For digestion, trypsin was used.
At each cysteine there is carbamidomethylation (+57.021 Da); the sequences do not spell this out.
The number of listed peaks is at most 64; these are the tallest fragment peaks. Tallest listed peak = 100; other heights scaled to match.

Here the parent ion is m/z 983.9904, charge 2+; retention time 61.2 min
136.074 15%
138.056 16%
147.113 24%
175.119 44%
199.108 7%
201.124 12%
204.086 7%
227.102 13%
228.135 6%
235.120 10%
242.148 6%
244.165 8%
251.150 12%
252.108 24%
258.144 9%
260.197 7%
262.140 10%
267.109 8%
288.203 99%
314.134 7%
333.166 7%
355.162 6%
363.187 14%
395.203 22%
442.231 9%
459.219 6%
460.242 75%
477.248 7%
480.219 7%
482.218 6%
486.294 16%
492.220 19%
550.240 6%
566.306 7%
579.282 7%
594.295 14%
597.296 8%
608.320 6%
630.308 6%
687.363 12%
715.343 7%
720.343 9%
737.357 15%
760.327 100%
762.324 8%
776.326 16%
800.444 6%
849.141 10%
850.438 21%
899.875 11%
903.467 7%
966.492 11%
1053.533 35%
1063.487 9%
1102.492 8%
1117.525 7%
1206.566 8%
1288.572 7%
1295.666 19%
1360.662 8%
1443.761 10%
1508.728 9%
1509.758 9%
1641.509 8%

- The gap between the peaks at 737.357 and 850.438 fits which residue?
  With a residue mass of 113.084, leucine or isoleucine (L/I) matches the gap of 113.081.

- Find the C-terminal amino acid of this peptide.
  Lysine, i.e. K.

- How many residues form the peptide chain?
  A total of 16 residues.

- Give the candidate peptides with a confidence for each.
  KEHNVELPIM[Oxidation]YHPTDK
Assignment confidence: 99%

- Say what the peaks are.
  460.242 y4
1053.533 y9-CH4SO
147.113 y1
395.203 b3
850.438 b7
1295.666 y11-CH4SO
492.220 b4-NH3
737.357 b6
136.074 immonium Y
363.187 y3
262.140 y2
258.144 b2
442.231 y4-H2O
597.296 y5
579.282 y5-H2O
314.134 internal PTD
480.219 internal EHNV
1117.525 y9
608.320 b5

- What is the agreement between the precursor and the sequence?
  The computed m/z is 983.9882; the error is therefore +2.2 ppm.

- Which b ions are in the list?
  b2, b3, b5, b6 and b7.

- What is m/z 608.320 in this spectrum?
  The peak at m/z 608.320 comes from b5, that is, the first 5 residues (KEHNV), charge 1+.